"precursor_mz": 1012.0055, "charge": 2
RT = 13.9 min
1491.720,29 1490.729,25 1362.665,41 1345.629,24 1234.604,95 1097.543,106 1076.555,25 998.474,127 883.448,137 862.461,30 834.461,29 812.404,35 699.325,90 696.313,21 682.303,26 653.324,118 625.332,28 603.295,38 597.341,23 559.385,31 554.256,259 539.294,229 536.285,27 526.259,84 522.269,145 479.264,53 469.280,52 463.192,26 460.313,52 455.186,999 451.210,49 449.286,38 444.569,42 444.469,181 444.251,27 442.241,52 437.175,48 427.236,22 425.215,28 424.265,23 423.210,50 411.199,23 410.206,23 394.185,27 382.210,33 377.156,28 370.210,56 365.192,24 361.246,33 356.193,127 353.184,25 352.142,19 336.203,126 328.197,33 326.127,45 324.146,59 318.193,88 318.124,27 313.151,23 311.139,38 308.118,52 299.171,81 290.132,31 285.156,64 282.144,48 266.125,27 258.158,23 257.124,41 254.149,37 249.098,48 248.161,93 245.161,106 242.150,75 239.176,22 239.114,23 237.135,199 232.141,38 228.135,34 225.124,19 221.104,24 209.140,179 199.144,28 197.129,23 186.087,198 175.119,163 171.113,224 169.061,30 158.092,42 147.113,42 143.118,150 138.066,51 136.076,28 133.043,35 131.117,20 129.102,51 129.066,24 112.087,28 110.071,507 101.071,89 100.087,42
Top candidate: AVGQLQQHVDAIC[Carbamidomethyl]PPSM[Oxidation]R
Estimated confidence: 0.95
Mods: carbamidomethylation on C13 and oxidation on M17 | Chemical formula: C84H139N27O27S2 | Calculated mass: 2021.9775 Da | Explained intensity: 35% | Backbone bonds with an ion: 9 of 17 | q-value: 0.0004 | Protein match: Dye-decolorizing peroxidase YfeX (CSKR_106515, A0A419PJB7) | Residues: 218-235 | Taxon: Clonorchis sinensis | Observed mass: 2021.996 Da
Ion assignments:
- 101.071: immonium Q
- 110.071: immonium H
- 112.087: immonium R-17
- 133.043: immonium C(cam)
- 143.118: a2
- 158.092: y1-17
- 171.113: b2
- 175.119: y1
- 228.135: b3
- 258.158: y2-64
- 328.197: a4
- 356.193: b4
- 442.241: y4-64
- 469.280: b5
- 539.294: y5-64
- 597.341: b6
- 603.295: y5
- 699.325: y6-64
- 834.461: a8
- 862.461: b8
- 883.448: y8-64
- 998.474: y9-64
- 1076.555: b10
- 1097.543: y10-64
- 1234.604: y11-64
- 1362.665: y12-64
- 1490.729: y13-64
- 1491.720: y13-64 13C

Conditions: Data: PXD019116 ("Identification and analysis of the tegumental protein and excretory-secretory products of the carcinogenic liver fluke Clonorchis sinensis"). The study covers Rattus norvegicus and Clonorchis sinensis. The sample: time: adult stage. Digestion of the proteins employed trypsin. Spectra from LTQ Orbitrap Elite.